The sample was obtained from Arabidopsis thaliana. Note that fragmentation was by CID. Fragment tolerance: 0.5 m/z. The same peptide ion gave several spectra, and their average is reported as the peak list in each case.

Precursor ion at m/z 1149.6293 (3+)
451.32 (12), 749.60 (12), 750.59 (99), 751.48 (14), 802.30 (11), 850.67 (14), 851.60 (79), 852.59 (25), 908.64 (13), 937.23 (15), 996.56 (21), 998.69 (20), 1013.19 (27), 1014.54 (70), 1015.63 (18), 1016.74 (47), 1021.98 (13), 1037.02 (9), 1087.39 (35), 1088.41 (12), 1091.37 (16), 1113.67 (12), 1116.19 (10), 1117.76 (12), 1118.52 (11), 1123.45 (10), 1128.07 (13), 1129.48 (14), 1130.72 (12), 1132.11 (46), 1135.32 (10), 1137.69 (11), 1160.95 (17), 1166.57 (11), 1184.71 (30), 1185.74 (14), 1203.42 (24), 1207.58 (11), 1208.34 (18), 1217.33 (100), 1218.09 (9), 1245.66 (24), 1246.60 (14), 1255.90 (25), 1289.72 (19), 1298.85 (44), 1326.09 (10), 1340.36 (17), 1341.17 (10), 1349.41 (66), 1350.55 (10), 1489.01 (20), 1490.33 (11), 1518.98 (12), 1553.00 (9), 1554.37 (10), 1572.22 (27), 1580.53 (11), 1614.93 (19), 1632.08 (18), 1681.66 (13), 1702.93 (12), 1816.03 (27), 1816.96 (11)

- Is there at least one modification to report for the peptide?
  Yes, this peptide has an iTRAQ 8-plex tag on the N-terminus, carbamidomethylation on C11 and an iTRAQ 8-plex tag on K28.

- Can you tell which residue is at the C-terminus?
  Lysine, K.

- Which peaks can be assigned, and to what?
  y1+ at 451.32; y4+ at 750.59; y4+ isotope at 751.48; y5+ at 851.60; y5+ isotope at 852.59; y15++ or b15++ at 908.64; b16++ at 937.23; y6-H2O+ at 996.56; b7-H2O+ at 998.69; y6+ at 1014.54; y6+ isotope at 1015.63; b7+ at 1016.74; y17++ at 1021.98; b8+ at 1117.76; b20-H2O++ at 1123.45; b20++ at 1132.11; b21++ at 1160.95; y8+ at 1184.71; y8+ isotope at 1185.74; b22++ at 1217.33; b10+ at 1245.66; b10+ isotope at 1246.60; y9+ at 1255.90; b23++ at 1298.85; b24-H2O++ at 1340.36; b24++ at 1349.41; b12+ at 1518.98; b13+ or y13+ at 1632.08; b14+ at 1702.93; y15+ or b15+ at 1816.03

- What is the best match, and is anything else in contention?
  [+304.2054]-VVDLATLTGAC[+57.0215]IIALGTSMAGIYTPSDK[+304.2054]
Confidence in the match: 99%